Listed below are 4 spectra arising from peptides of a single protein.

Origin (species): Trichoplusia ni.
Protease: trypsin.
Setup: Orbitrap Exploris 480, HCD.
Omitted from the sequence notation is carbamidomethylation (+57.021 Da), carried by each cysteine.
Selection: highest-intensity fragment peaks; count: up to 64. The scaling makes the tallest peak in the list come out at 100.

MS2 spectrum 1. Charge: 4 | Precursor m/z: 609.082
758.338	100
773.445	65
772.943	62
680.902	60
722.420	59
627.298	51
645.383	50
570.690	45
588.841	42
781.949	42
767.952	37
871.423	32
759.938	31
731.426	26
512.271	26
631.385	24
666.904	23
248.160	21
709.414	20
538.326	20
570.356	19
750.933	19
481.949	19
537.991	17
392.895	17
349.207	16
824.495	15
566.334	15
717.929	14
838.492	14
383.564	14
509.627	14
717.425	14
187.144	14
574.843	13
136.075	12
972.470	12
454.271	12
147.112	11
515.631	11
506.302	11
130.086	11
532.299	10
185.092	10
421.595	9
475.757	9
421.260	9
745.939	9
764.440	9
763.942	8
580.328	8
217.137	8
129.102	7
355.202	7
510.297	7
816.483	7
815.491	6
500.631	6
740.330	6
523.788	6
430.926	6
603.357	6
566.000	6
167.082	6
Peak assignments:
y1-H2O 129.102
y1-NH3 130.086
immonium Y 136.075
y1 147.112
y2 248.160
y3 349.207
b9 3+ 355.202
b10 3+ 392.895
b12 3+ 454.271
b8 2+ 475.757
y4 512.271
b9-NH3 2+ 523.788
b9 2+ 532.299
b10-NH3 2+ 580.328
b10 2+ 588.841
y5 627.298
b11 2+ 645.383
b12 2+ 680.902
b13-H2O 2+ 722.420
b13 2+ 731.426
y6-H2O 740.330
y6 758.338
b14-H2O 2+ 772.943
b14-H2O 2+ 13C 773.445
b14 2+ 781.949
b15 2+ 838.492
y7 871.423
y8 972.470
Suggested sequence: AARTAWHRLLIATTLMDYTTK - 99%

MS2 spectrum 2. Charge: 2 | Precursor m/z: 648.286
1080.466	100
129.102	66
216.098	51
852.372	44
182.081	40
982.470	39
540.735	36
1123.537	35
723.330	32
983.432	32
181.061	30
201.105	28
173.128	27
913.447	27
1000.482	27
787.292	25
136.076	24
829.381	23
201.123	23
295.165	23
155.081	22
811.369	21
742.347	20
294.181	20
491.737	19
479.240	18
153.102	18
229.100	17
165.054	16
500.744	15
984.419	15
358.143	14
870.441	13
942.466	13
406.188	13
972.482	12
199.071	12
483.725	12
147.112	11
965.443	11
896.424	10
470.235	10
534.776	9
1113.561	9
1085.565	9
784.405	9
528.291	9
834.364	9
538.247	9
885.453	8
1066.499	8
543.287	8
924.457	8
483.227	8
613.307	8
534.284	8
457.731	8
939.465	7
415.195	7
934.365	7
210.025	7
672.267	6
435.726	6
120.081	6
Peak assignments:
immonium F 120.081
y1-H2O 129.102
y1 147.112
b2-NH3 199.071
b2 216.098
y2 294.181
PME internal 358.143
y4 538.247
y9 2+ 540.735
PMEGQE internal 672.267
y6 723.330
y7-H2O 834.364
y7 852.372
y9 1080.466
Suggested sequence: SQPMEGQEDFK - 90%

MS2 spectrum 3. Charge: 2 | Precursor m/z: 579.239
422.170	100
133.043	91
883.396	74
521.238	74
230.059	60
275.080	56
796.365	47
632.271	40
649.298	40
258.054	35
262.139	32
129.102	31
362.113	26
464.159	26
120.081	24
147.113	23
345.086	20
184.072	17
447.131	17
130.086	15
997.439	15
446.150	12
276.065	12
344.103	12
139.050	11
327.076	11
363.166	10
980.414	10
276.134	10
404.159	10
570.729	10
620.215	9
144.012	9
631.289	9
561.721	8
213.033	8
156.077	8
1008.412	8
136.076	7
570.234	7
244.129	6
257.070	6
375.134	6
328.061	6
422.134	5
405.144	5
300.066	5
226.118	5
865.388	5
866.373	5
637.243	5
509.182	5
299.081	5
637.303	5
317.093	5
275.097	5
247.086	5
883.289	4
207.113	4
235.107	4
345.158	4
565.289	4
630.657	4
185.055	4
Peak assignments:
immonium F 120.081
y1-H2O 129.102
y1-NH3 130.086
a1 133.043
y1 147.113
SF-CO internal 207.113
SF internal 235.107
y2-H2O 244.129
a2 247.086
b2-H2O 257.070
b2-NH3 258.054
y2 262.139
b2 275.080
CD internal 276.065
FQ internal 276.134
b3-H2O 344.103
b3-NH3 345.086
SFQ-H2O internal 345.158
b3 362.113
SFQ internal 363.166
VCD internal 375.134
y3-H2O 404.159
y3-NH3 405.144
y3 422.170
b4 509.182
y4 521.238
prec-H2O 2+ 570.234
prec-NH3 2+ 570.729
b5-NH3 620.215
y5-H2O 631.289
y5-NH3 632.271
b5 637.243
y5 649.298
y6 796.365
y7-H2O 865.388
y7-NH3 866.373
y7 883.396
y8-NH3 980.414
y8 997.439
Suggested sequence: CNSFQVCDK - 99%

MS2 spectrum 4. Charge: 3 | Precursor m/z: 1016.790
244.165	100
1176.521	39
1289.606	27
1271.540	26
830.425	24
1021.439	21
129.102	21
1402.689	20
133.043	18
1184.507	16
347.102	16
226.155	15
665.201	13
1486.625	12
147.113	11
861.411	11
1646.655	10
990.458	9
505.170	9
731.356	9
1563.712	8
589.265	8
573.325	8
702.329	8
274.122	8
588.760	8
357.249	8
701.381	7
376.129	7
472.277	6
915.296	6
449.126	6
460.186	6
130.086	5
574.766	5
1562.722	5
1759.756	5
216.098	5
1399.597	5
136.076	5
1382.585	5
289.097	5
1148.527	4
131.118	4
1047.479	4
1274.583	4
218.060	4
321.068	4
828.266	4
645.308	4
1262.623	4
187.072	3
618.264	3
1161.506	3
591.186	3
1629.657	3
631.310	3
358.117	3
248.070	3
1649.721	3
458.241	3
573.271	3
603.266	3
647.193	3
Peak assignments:
y1-H2O 129.102
y1-NH3 130.086
immonium C(cam) 133.043
immonium Y 136.076
y1 147.113
GE internal 187.072
SQ internal 216.098
CG internal 218.060
b2 226.155
y2 244.165
CS internal 248.070
CL internal 274.122
CQ internal 289.097
CC internal 321.068
CGE internal 347.102
y3 357.249
CSQ-H2O internal 358.117
CSQ internal 376.129
CCQ internal 449.126
b4 458.241
CGEI internal 460.186
y4 472.277
CQTD internal 505.170
y5 573.325
b10 2+ 588.760
b10 2+ 13C 589.265
PTMCL internal 603.266
b11 2+ 645.308
y6 701.381
PTMCLV internal 702.329
b6 731.356
b7 830.425
y7 861.411
b8 990.458
y8 1021.439
b9 1047.479
a10 1148.527
b10 1176.521
y9 1184.507
y10 1271.540
b11 1289.606
y11-NH3 1382.585
y11 1399.597
b12 1402.689
y12 1486.625
b13 1562.722
y13 1646.655
y14 1759.756
Suggested sequence: KPTMCLVCGEILCSQSYCCQTDIPK - 99%

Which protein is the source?
E3 ubiquitin-protein ligase (LOC113500132, A0A7E5W7Z3).